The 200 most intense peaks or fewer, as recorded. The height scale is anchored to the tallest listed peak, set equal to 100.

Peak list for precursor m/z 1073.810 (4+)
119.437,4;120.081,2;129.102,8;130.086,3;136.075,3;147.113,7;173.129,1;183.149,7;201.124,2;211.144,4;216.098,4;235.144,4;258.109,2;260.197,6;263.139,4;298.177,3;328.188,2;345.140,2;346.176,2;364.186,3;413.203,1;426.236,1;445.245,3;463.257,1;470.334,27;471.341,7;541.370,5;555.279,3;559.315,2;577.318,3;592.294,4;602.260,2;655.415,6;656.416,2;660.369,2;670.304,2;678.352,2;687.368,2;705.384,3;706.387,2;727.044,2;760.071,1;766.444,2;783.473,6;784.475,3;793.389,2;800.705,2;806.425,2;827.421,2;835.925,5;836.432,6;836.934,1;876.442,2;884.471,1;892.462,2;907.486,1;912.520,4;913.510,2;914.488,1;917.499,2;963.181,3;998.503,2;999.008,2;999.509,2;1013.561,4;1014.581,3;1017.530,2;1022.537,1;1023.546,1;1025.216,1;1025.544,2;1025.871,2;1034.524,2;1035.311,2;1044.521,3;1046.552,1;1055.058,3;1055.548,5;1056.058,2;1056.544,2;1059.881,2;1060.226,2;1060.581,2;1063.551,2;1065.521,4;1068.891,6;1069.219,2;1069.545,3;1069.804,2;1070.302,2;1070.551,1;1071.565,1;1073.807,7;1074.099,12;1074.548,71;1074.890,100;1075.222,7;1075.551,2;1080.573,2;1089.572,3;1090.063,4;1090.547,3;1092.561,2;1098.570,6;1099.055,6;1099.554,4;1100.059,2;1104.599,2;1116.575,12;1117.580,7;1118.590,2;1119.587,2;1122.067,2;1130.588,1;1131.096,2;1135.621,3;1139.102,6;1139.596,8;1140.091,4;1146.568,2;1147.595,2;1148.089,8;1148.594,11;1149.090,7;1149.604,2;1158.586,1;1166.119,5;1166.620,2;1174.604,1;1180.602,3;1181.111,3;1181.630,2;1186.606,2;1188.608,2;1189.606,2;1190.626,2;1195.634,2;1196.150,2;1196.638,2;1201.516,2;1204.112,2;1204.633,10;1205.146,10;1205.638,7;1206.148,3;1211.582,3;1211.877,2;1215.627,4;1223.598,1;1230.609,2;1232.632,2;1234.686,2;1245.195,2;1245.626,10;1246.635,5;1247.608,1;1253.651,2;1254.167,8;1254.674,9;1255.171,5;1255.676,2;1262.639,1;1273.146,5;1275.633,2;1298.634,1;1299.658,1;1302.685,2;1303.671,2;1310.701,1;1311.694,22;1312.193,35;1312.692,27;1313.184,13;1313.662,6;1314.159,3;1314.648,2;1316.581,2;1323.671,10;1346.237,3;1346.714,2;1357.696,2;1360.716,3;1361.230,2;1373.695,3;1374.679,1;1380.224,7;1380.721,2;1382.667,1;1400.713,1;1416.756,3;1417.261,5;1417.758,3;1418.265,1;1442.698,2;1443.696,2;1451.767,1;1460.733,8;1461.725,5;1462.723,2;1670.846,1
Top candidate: VYTVEITGDEQKAREYLLSVLVDPISQECTEQNAPILK [99%]
Elemental formula: C189H307N47O64S; Theoretical neutral mass: 4291.1934 Da; Source protein: Uncharacterized protein (Amuc_0533, B2UP01); Measured neutral mass: 4291.211 Da
Ions assigned: 129.10 -> y1-H2O; 130.09 -> y1-NH3; 136.08 -> Imm-Y; 147.11 -> y1; 173.13 -> int. TV-CO; 183.15 -> int. PI-CO; 201.12 -> int. TV; 211.14 -> int. PI; 216.10 -> int. SQ; 235.14 -> a2; 258.11 -> int. EQ; 260.20 -> y2; 263.14 -> b2; 298.18 -> int. PIS; 328.19 -> int. LVD; 345.14 -> int. SQE; 346.18 -> b3-H2O; 364.19 -> b3; 413.20 -> int. DPIS; 426.24 -> int. PISQ; 445.25 -> b4-H2O; 463.26 -> b4; 470.33 -> y4; 471.34 -> y4 iso1; 541.37 -> y5; 555.28 -> int. PISQE; 592.29 -> b5; 655.42 -> y6; 656.42 -> y6 iso1; 687.37 -> b6-H2O; 705.38 -> b6; 706.39 -> b6 iso1; 766.44 -> y7-NH3; 783.47 -> y7; 784.48 -> y7 iso1; 806.43 -> b7; 827.42 -> y15-NH3++; 835.93 -> y15++; 836.43 -> y15++ iso1; 836.93 -> y15++ iso2; 912.52 -> y8; 998.50 -> b17++; 999.01 -> b17++ iso1; 999.51 -> b17++ iso2; 1013.56 -> y9; 1055.06 -> b18++; 1073.81 -> prec++++; 1089.57 -> b19-H2O++; 1092.56 -> y20++; 1098.57 -> b19++; 1116.58 -> y10; 1117.58 -> y10 iso1; 1118.59 -> y10 iso2; 1119.59 -> y10 iso3; 1139.10 -> b20-H2O++; 1139.60 -> b20-H2O++ iso1; 1140.09 -> b20-H2O++ iso2; 1148.09 -> b20++; 1148.59 -> b20++ iso1; 1149.09 -> b20++ iso2; 1195.63 -> b21-H2O++; 1204.63 -> b21++; 1245.63 -> y11; 1246.64 -> y11 iso1; 1254.17 -> b22++; 1254.67 -> b22++ iso1; 1255.17 -> b22++ iso2; 1255.68 -> b22++ iso3; 1302.69 -> b23-H2O++; 1311.69 -> b23++; 1312.19 -> b23++ iso1; 1312.69 -> b23++ iso2; 1313.18 -> b23++ iso3; 1373.70 -> y12; 1416.76 -> b25++; 1417.26 -> b25++ iso1; 1417.76 -> b25++ iso2; 1418.27 -> b25++ iso3; 1442.70 -> y13-H2O; 1443.70 -> y13-NH3; 1451.77 -> b26-NH3++; 1670.85 -> y15

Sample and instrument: The sample was prepared from Akkermansia muciniphila ATCC BAA-835. The sample: strain: MucT (ATCC BAA-835); material: cells; medium: basal medium; treatment: vehicle control; time: 21 h. Digestion: trypsin. MS2 spectra: HCD, acquired on Orbitrap Exploris 480.